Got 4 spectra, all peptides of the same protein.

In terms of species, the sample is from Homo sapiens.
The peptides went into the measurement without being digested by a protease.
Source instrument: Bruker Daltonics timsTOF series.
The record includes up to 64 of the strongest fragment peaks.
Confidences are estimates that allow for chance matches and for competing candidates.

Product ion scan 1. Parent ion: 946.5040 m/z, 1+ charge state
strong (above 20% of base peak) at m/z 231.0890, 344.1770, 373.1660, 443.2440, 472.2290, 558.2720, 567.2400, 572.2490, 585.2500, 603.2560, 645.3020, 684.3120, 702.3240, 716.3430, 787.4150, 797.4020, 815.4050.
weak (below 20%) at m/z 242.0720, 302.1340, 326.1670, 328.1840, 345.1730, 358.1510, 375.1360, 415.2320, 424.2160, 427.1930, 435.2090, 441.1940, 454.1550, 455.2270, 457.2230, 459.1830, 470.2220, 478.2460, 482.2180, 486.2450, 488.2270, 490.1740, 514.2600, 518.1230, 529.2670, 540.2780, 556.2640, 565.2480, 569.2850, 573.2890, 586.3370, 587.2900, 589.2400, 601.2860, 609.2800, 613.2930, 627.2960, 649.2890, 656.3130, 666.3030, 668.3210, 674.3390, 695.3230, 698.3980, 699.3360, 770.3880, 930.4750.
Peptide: TELVDSGIL
Estimated probability: 99%
What each peak is: 702.3240 is b7, 344.1770 is b3, 684.3120 is b7-H2O, 815.4050 is b8, 373.1660 is int DSGI, 558.2720 is b5, 443.2440 is b4, 797.4020 is b8-H2O, 787.4150 is a8, 645.3020 is b6, 328.1840 is int LVD, 457.2230 is int ELVD, 627.2960 is b6-H2O, 698.3980 is y7-H2O, 302.1340 is int VDS, 486.2450 is y5-H2O

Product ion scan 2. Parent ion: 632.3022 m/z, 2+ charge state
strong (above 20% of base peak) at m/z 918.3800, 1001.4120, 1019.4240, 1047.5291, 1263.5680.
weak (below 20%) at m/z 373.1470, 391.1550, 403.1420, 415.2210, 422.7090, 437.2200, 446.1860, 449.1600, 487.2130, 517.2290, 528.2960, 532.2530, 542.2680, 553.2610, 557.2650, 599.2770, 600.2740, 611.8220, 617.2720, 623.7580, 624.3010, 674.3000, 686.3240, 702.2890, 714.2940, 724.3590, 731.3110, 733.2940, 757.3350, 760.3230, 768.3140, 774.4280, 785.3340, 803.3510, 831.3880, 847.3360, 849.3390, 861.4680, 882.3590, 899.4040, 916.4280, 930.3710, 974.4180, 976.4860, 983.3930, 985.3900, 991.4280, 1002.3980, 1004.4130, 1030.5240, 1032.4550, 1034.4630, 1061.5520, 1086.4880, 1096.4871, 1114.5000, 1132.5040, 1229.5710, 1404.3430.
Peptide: SEADSDKNATIL
Estimated probability: 99%
What each peak is: 1019.4240 is b10, 1001.4120 is b10-H2O, 1047.5291 is y10, 918.3800 is b9, 1132.5040 is b11, 733.2940 is b7, 976.4860 is y9, 991.4280 is a10, 415.2210 is int KNAT, 403.1420 is b4, 847.3360 is b8, 861.4680 is y8, 774.4280 is y7, 1002.3980 is b10-NH3, 1114.5000 is b11-H2O, 446.1860 is int DSDK

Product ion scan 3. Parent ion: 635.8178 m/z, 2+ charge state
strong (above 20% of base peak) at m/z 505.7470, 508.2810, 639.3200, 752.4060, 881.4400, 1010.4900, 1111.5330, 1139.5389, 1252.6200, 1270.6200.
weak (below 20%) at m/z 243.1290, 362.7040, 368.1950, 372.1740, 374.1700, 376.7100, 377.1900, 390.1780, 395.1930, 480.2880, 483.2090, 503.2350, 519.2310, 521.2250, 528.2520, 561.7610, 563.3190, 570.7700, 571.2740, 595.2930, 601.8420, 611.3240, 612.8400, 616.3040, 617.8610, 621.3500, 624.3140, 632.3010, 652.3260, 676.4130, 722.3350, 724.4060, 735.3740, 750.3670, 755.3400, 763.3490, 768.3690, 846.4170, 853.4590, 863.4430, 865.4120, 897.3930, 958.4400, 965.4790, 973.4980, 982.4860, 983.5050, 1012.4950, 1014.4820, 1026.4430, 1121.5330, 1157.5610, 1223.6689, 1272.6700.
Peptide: KEHLMLEEEL
Estimated probability: 99%
What each peak is: 1139.5389 is b9, 1010.4900 is b8, 1270.6200 is parent, 752.4060 is b6, 881.4400 is b7, 639.3200 is b5, 508.2810 is b4, 505.7470 is b8 2+, 1111.5330 is a9, 372.1740 is y3-H2O, 1121.5330 is b9-H2O, 735.3740 is b6-NH3, 611.3240 is a5, 763.3490 is y6, 724.4060 is a6, 243.1290 is y2-H2O, 853.4590 is a7, 395.1930 is b3, 390.1780 is y3, 863.4430 is b7-H2O, 368.1950 is b6-NH3 2+, 377.1900 is b3-H2O, 519.2310 is y4, 480.2880 is a4, 982.4860 is a8, 632.3010 is y5, 376.7100 is b6 2+, 561.7610 is b9-NH3 2+, 374.1700 is int MLE

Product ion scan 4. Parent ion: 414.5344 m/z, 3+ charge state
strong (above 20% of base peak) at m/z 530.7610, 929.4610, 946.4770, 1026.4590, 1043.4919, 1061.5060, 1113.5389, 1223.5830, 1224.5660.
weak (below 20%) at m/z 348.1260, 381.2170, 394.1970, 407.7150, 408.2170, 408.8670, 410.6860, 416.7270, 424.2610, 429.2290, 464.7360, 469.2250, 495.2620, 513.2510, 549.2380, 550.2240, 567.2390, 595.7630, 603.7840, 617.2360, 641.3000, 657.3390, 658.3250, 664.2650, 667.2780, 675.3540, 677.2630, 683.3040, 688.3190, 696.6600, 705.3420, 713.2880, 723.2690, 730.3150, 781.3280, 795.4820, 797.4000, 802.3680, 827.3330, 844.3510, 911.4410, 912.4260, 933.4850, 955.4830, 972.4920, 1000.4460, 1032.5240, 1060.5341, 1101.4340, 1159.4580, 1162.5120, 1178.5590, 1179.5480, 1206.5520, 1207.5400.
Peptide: QLRNYRDNY
Estimated probability: 99%
What each peak is: 1043.4919 is b8-NH3, 929.4610 is b7-NH3, 946.4770 is b7, 1113.5389 is y8, 530.7610 is b8 2+, 495.2620 is b4-NH3, 1032.5240 is a8, 1000.4460 is y7, 381.2170 is b3-NH3, 730.3150 is y5, 658.3250 is b5-NH3, 1060.5341 is b8, 550.2240 is y4-NH3, 408.8670 is parent-NH3 3+, 844.3510 is y6, 713.2880 is y5-NH3, 407.7150 is b6-NH3 2+, 567.2390 is y4, 464.7360 is b7-H2O 2+, 549.2380 is y4-H2O, 827.3330 is y6-NH3, 657.3390 is b5-H2O, 675.3540 is b5

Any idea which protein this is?
Desmoplakin (DSP, P15924).